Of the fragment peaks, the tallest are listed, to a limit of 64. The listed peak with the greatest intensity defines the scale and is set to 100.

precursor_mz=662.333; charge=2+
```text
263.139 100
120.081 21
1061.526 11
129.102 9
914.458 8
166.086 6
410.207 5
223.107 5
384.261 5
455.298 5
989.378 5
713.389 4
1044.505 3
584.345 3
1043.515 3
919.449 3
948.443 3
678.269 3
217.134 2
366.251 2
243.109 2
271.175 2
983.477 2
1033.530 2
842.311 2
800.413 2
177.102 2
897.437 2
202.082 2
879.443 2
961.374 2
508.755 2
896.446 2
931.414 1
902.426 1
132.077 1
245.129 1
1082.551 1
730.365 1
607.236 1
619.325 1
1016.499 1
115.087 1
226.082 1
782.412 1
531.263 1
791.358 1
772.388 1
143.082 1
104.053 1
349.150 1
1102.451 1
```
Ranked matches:
* AAKIAEESNFPF (0.99)
Molecular formula: C61H90N14O19
Calculated monoisotopic mass: 1322.6507 Da
Bond coverage: 10 of 11
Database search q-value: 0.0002
Protein's organism: Homo sapiens
Assignments: a(2) = 115.087, imm F = 120.081, b(2) = 143.082, y(1) = 166.086, int. SN = 202.082, y(2)-H2O = 245.129, y(2) = 263.139, b(3) = 271.175, int. SNF = 349.150, b(4)-H2O = 366.251, b(4) = 384.261, y(3) = 410.207, b(5) = 455.298, b(10)^2 = 531.263, b(6) = 584.345, b(7) = 713.389, b(8) = 800.413, b(9)-H2O = 896.446, b(9)-NH3 = 897.437, b(9) = 914.458, a(10) = 1033.530, b(10)-H2O = 1043.515, b(10)-NH3 = 1044.505, b(10) = 1061.526

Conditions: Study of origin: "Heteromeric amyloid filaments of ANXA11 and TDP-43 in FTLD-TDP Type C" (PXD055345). Sample source (organism): Homo sapiens. Sample details: material: prefrontal cortex, sarkosyl-insoluble filament extract; clinical group: FTLD-TDP type C; extract: sarkosyl-insoluble, chymotrypsin digest; fraction: 3. Proteolysis: chymotrypsin. Instrument: Q Exactive Plus; fragmentation: HCD.